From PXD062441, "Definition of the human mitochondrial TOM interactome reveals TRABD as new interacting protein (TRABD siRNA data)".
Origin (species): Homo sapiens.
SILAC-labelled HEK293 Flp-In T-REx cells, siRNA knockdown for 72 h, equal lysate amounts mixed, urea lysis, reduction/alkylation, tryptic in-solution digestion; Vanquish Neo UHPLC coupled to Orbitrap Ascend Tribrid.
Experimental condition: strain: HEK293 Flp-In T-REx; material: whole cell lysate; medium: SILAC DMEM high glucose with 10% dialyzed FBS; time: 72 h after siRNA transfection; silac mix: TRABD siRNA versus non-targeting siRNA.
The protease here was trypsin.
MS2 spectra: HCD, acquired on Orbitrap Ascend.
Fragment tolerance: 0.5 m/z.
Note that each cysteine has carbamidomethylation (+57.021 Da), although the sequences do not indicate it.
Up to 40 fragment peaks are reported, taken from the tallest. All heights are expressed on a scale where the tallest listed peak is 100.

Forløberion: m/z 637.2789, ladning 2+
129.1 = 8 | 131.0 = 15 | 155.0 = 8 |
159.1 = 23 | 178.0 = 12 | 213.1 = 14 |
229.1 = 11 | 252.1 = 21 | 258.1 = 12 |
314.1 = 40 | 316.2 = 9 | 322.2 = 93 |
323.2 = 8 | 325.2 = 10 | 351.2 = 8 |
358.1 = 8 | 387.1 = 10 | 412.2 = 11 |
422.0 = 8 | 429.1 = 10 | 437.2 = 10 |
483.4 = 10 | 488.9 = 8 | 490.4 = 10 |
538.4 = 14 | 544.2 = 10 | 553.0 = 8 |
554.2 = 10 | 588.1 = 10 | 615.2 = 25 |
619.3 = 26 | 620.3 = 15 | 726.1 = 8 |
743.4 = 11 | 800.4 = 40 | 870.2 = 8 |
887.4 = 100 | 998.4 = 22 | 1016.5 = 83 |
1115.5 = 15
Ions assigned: y8 887.4; y9 1016.5; y2 314.1; y7 800.4; y5 615.2; b2 159.1; y9-H2O 998.4; a2 131.0; y10 1115.5; b3 258.1; y6 743.4; y3-NH3 412.2; y3 429.1; y4 544.2; b4 387.1; y8-NH3 870.2
Top hit: SAVESGQADDER[+10.0083] - very strong, 99%
Mods: a heavy SILAC label on R12 | Chemical formula: C42[13C]6H78N12[15N]4O24 | Calculated monoisotopic mass: 1272.5458 Da | Precursor mass error: -2.0 ppm | Bonds covered: 9 of 11 | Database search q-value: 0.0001 | Taxon: Homo sapiens | Neutral mass: 1272.543 Da